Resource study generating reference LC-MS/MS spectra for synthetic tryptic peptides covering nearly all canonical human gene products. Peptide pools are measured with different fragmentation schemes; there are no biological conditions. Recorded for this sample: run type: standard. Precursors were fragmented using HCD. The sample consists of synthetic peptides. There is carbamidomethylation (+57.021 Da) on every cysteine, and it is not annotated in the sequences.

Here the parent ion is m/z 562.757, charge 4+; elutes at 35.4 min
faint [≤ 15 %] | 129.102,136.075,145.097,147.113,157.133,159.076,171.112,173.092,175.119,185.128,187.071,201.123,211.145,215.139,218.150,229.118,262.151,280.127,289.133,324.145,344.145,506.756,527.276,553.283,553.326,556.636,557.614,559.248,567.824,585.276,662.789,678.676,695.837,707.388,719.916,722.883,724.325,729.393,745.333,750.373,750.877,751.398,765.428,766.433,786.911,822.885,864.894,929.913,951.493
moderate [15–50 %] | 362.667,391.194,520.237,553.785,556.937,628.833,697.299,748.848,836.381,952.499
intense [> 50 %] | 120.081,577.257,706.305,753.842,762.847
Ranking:
#1 WHYNEQSLHESLFGEESR, probability 99%
Explained intensity: 65% | Precursor neutral mass: 2246.999 Da | Order taken from the database: W1-H2, Y3-Q6, S7-E10
Labelled peaks:
577.257,y5
762.847,b12 2+
120.081,imm. F
753.842,b12-H2O 2+
706.305,b11 2+
391.194,y3
362.667,y6 2+
697.299,b11-H2O 2+
520.237,y4
836.381,b13 2+
724.325,y6
187.071,GE internal
262.151,y2
662.789,b10 2+
864.894,b14 2+
289.133,y5 2+
201.123,SL internal
324.145,b2
695.837,y12 2+
559.248,y5-H2O
175.119,y1
159.076,GE-CO internal
136.075,imm. Y
280.127,y5-H2O 2+